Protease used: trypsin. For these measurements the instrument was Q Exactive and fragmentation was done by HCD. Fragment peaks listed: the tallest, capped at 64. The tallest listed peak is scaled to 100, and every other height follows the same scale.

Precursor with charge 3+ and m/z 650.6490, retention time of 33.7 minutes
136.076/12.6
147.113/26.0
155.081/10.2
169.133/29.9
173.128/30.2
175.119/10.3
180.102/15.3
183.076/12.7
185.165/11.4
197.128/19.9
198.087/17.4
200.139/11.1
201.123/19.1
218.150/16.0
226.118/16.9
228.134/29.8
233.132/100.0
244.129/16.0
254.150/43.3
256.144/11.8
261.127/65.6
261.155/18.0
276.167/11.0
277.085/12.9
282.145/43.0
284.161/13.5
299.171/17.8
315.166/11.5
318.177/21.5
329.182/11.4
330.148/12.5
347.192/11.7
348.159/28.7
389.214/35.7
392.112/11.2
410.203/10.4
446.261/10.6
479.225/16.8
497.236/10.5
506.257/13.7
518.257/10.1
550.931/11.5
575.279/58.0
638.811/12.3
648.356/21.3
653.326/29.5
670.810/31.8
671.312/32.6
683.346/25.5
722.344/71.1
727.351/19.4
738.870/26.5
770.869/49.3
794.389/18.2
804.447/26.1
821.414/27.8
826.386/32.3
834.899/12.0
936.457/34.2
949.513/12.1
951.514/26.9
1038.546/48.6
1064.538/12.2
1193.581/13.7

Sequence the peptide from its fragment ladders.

The precursor appears at m/z 650.6490 with charge 3+; its neutral mass is 1948.925 Da.

y series, read from the C-terminus, beginning at water plus a proton (19.018):
y1 147.113: +128.095 = K
y2 261.155: +114.042 = N
y3 318.177: +57.022 = G
y4 389.214: +71.037 = A
y5 518.257: +129.043 = E
y6 575.279: +57.022 = G
y7 722.344: +147.065 = F
y8 821.414: +99.070 = V
y9 949.513: +128.099 = K
y10 1064.538: +115.025 = D
y11 1193.581: +129.043 = E
From the final y ion to the full peptide (MH+): 756.35 = unidentified residues

Stepping through the b ions from the N-terminus, beginning from a proton (1.007):
b ion 183.076: +182.069 = unidentified residues
b ion 282.145: +99.069 = V
b ion 410.203: +128.058 = Q
b ion 497.236: +87.033 = S

Joining the ladders at b 497.236 and y 1193.581: 260.12 = a gap that could be L/I + M(+15.99), or P + Y

That gives <182.069>VQS<260.12>EDKVFGEAGNK; these steps do not settle the rest.

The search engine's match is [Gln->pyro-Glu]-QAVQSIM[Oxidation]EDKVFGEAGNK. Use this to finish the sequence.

Gap 182.069 -> [Gln->pyro-Glu]-QA (182.069)
Gap 260.12 -> IM[Oxidation] (260.119)
The whole peptide comes to 1948.920 Da, against 1948.925 measured.

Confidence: 0.99
Annotation:
147.113,y1
155.081,a2
173.128,int(SI-28)
183.076,b2
200.139,int(VQ-28)
201.123,int(SI)
228.134,int(VQ)
233.132,int(IM[Oxidation]-28)
244.129,y2-17
254.150,a3
261.127,int(IM[Oxidation])
261.155,y2
277.085,int(M[Oxidation]E)
282.145,b3
299.171,int(AVQ)
315.166,int(VQS)
318.177,y3
329.182,int(QSI)
330.148,int(SIM[Oxidation]-18)
348.159,int(SIM[Oxidation])
389.214,y4
392.112,int(M[Oxidation]ED)
410.203,b4
479.225,b5-18
497.236,b5
518.257,y5
575.279,y6
638.811,y12-64^2
670.810,y12^2
671.312,y12^2 13C
722.344,y7
727.351,y13^2
738.870,y14-64^2
770.869,y14^2
821.414,y8
826.386,y15-17^2
834.899,y15^2
949.513,y9
1064.538,y10
1193.581,y11